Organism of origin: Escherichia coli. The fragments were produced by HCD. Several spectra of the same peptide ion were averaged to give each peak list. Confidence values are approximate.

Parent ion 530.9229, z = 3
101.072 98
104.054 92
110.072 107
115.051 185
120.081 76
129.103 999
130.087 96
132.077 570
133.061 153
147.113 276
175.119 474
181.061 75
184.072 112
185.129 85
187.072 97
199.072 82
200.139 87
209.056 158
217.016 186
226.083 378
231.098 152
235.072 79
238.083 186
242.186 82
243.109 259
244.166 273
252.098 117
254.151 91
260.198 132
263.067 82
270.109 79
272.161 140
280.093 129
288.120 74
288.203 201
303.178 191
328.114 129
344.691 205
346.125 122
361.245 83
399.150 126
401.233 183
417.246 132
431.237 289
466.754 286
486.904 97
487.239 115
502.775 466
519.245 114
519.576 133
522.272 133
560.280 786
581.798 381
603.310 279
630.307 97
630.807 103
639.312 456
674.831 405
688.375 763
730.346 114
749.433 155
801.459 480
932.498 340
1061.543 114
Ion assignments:
mz,ion
101.072,imm Q
104.054,imm M
175.119,y1
187.072,internal-AD
226.083,b2-NH3
231.098,internal-TE
242.186,internal-LK
243.109,b2
270.109,internal-ADT-H2O
288.120,internal-ADT
303.178,y2
328.114,internal-DTE-H2O
344.691,y5++
346.125,internal-DTE
401.233,y6++
431.237,y3
466.754,y7++
522.272,y8-H2O++
560.280,y4
581.798,y9++
630.307,y10-H2O++
630.807,y10-H2O++ isotope
639.312,y10++
674.831,y11++
688.375,y5
730.346,y12-NH3++
801.459,y6
932.498,y7
1061.543,y8
Best candidate: NQADTEMLKEQQR 99%
Mods: none
Molecular formula: C63H107N21O25S
Explained intensity: 54%